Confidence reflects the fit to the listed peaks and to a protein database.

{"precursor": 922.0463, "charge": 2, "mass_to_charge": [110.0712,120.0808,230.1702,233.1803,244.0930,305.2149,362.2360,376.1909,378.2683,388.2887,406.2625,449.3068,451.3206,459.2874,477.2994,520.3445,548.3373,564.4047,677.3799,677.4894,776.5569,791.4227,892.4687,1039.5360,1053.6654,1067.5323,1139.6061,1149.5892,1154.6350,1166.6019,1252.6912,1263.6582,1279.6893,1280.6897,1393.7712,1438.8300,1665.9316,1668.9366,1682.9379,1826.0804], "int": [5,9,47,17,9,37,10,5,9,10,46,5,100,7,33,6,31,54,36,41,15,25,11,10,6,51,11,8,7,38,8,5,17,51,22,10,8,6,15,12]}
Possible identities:
1. (+304.21)-TAAENEFVLLK(+304.21) (99%)
Calculated monoisotopic mass: 1842.0748 Da; Precursor error: +1.8 ppm; Share of listed intensity explained: 68%; Bonds covered: 9 of 10
Ion assignments: {"451.3206": "y1", "564.4047": "y2", "677.4894": "y3", "776.5569": "y4", "406.2625": "b1", "477.2994": "b2", "548.3373": "b3", "677.3799": "b4", "791.4227": "b5", "1067.5323": "b7", "1166.6019": "b8", "1279.6893": "b9", "459.2874": "b2-H2O", "378.2683": "a1", "449.3068": "a2", "520.3445": "a3", "1039.5360": "a7", "244.0930": "int. EN", "120.0808": "F immonium", "305.2149": "cleaved tag"}

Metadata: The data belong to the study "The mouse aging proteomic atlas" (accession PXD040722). The material is from Mus musculus. Proteolysis was carried out with trypsin. Measured on Orbitrap Fusion Lumos.